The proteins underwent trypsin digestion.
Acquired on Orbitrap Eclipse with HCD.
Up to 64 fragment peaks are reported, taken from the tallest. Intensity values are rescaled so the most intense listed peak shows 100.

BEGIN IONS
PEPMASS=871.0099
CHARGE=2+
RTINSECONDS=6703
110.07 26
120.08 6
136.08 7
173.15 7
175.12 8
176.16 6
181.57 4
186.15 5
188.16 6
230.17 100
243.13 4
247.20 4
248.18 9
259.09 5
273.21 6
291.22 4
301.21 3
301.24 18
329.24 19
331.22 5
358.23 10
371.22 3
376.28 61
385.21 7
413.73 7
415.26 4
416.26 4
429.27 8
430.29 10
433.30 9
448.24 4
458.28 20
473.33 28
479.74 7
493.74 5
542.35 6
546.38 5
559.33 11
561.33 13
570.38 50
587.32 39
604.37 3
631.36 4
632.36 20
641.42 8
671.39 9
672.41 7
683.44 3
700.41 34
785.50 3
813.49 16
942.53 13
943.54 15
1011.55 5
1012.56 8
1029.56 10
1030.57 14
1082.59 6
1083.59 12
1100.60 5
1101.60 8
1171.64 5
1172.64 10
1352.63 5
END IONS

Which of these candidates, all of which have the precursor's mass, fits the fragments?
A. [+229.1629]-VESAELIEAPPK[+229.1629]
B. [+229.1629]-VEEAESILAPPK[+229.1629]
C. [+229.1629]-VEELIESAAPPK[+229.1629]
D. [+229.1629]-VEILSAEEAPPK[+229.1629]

C
Matched b and y ion counts: 8 for A, 9 for B, 13 for C and 8 for D.

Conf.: 99%
Identified fragments: y1 at 376.28, y2 at 473.33, y3 at 570.38, y4 at 641.42, b1 at 329.24, b2 at 458.28, b3 at 587.32, b4 at 700.41, b5 at 813.49, b6 at 942.53, b7 at 1029.56, b8 at 1100.60, b9 at 1171.64, b7-H2O at 1011.55, b8-H2O at 1082.59, a1 at 301.24, a2 at 430.29, a3 at 559.33, a4 at 672.41, a5 at 785.50, internal EL at 243.13, internal EE at 259.09, tag ion at 230.17